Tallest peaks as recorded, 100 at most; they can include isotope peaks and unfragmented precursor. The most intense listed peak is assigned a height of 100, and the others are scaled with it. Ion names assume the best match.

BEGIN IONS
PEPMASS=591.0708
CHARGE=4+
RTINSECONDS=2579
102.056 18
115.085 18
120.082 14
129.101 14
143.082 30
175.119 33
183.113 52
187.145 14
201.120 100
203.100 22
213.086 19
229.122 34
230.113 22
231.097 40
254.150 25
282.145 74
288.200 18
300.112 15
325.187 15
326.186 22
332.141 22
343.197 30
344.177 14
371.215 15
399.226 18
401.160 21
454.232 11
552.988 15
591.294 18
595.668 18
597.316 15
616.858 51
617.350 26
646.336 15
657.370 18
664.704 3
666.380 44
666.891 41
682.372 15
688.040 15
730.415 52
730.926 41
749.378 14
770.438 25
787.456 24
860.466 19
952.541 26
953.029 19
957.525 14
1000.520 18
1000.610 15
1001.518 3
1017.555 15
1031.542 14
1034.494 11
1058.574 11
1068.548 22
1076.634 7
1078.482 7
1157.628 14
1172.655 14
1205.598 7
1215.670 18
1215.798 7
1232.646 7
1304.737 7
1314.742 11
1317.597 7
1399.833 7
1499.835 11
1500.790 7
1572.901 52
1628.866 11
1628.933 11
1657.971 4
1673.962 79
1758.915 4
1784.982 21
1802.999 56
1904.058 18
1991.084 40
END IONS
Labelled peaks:
175.119: y1
1017.555: y8
616.858: y10^2
666.380: y11^2
730.415: y12^2
1572.901: y13
1673.962: y14
1802.999: y15
1904.058: y16
952.541: y16^2
1991.084: y17
1031.542: y18^2
688.040: y18^3
229.122: b2
657.370: y5-NH3
770.438: y6-NH3
1215.670: y10-NH3
1314.742: y11-NH3
1784.982: y15-H2O
1058.574: y19-NH3^2
282.145: b3-H2O
102.056: a1
201.120: a2
143.082: internal-AA
213.086: internal-TE-H2O
230.113: internal-AAS
231.097: internal-TE
325.187: internal-TLQ-H2O
343.197: internal-TLQ
Proposed sequence: EVAASTETLQVSKTEITELRR (prob. 99%)
PTMs: none; Formula: C99H173N29O37; Theoretical neutral mass: 2360.2547 Da; Precursor error: -0.3 ppm; Backbone bonds with an ion: 12 of 20; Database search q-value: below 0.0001; Stretches of unproven order: E1-V2, S12-K13, T14-R20

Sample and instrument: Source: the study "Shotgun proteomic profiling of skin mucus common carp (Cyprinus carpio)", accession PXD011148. The analysed material came from Cyprinus carpio. Recorded for this sample: material: skin mucus; treatment: Ichthyophthirius multifiliis exposure by cohabitation; time: 1 day post-exposure; group: exposed 1 day. Peptides were produced with trypsin as the protease. Instrument used: TripleTOF 5600.